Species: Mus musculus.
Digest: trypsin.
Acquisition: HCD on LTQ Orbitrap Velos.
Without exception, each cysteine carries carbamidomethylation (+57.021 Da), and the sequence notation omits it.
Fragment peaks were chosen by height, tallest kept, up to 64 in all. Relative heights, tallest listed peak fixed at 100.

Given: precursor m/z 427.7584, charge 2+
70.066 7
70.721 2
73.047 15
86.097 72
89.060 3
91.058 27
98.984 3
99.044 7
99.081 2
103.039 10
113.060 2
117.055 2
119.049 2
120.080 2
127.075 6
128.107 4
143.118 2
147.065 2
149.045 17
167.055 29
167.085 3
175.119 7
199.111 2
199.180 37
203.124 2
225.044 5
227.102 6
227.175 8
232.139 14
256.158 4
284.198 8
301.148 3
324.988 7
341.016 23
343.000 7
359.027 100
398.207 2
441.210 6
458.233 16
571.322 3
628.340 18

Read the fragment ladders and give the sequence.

The precursor at m/z 427.7584 with charge 2+ has a neutral mass of 853.502 Da.

y series, reading in from the C-terminus, initial value water plus a proton (19.018):
y1 175.119: +156.101 = R
y2 232.139: +57.020 = G
y4 458.233: +226.094 = possibly E + P (order not shown)
y5 571.322: +113.089 = L/I
y6 628.340: +57.018 = G
Between the last y ion and the whole peptide (MH+): 226.17 = possibly L/I + L/I

The b-ion series, read from the N-terminus, with a start of 1.007 (one proton):
b2 227.175: +226.168 = possibly L/I + L/I
b3 284.198: +57.023 = G

These steps get as far as <gap 226.168>GL<gap 226.094>GR, leaving the gaps open. Each L may be isoleucine.

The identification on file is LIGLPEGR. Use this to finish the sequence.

LI accounts for the 226.168 gap (calc. 226.168).
PE accounts for the 226.094 gap (calc. 226.095).
Total: 853.502 Da calculated, 853.502 Da from the precursor.

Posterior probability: 99%
What each peak is: {"imm. P": 70.066, "imm. L/I": 86.097, "y1": 175.119, "a2": 199.180, "b2": 227.175, "y2": 232.139, "b3": 284.198, "y4-NH3": 441.210, "y4": 458.233, "y5": 571.322, "y6": 628.340}